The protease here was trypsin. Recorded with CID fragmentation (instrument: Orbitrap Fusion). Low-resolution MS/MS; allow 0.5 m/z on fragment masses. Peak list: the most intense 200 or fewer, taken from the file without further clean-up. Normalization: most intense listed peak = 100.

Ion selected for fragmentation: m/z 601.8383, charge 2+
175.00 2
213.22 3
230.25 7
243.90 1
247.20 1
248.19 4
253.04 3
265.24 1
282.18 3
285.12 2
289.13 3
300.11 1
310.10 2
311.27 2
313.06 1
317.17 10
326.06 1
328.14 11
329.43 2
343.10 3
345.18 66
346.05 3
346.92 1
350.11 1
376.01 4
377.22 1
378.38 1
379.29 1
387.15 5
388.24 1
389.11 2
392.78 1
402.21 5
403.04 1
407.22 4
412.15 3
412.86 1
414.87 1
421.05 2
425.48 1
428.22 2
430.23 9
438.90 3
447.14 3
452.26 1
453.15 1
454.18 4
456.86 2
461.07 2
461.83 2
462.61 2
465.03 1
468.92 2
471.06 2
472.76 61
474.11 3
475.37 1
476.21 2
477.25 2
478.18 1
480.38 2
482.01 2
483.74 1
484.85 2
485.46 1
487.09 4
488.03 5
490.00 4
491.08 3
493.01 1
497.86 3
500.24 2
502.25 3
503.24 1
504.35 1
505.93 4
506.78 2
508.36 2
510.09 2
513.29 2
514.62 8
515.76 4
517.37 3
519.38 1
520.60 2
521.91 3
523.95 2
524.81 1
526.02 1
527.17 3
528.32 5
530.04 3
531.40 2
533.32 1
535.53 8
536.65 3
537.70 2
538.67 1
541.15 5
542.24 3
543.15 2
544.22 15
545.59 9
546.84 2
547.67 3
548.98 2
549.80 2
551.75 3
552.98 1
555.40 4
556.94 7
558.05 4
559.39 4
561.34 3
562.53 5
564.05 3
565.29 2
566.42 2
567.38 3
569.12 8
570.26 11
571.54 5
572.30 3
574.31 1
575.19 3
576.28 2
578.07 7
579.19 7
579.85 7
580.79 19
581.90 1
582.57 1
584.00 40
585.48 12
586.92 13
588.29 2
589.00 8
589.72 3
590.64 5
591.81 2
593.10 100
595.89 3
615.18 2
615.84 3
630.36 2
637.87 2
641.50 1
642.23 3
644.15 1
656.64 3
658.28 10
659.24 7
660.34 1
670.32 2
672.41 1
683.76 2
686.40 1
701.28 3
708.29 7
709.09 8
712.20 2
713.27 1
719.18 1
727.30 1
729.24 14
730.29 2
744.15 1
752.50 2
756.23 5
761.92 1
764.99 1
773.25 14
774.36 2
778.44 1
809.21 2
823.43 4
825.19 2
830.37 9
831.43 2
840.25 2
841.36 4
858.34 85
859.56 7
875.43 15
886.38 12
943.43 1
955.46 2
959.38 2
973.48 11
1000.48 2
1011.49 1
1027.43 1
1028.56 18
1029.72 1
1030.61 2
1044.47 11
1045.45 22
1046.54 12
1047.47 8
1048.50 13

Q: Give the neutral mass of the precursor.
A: 1201.662 Da, from (m/z − 1.00728) × 2.

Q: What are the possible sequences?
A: (+229.16)-SINNAEK(+42.01)R [0.99]

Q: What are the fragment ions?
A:
y1 +R: 175.00
y2 +K(+42.01): 345.18
y3 +E: 474.11
y6 +NNA: 773.25
y7 +I: 886.38
b1 +(+229.16)-S: 317.17
b2 +I: 430.23
b3 +N: 544.22
b4 +N: 658.28
b5 +A: 729.24
b6 +E: 858.34
b7 +K(+42.01): 1028.56
y2-NH3: 328.14
y5-NH3: 642.23
y6-NH3: 756.23
b2-H2O: 412.15
b6-NH3: 841.36
a1: 289.13
a2: 402.21
a6: 830.37
p-H2O^2+: 593.10
b5 iso1: 730.29
y6 iso1: 774.36
b7 iso1: 1029.72

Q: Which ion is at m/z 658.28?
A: The peak at m/z 658.28 is assigned to b4, which represents the first 4 residues (SINN), charge 1+.

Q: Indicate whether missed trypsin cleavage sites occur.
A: No.

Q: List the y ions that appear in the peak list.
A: y1, y2, y3, y6 and y7.

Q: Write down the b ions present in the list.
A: b1, b2, b3, b4, b5, b6 and b7.